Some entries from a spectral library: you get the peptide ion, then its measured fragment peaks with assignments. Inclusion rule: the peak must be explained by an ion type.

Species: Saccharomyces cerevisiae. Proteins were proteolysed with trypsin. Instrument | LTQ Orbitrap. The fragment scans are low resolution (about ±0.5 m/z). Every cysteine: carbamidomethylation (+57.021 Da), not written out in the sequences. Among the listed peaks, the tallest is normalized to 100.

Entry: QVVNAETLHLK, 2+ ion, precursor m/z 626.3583
397.40: 3 [y(3)]
553.52: 13 [b(10)^2 or y(10)-H2O^2]
593.42: 3 [y(5)-H2O]
611.70: 9 [y(5)]
617.31: 100 [p-H2O^2]
740.55: 3 [y(6)]
811.49: 3 [y(7)]
925.59: 5 [y(8)]
1024.63: 8 [y(9)]
P(correct): 0.99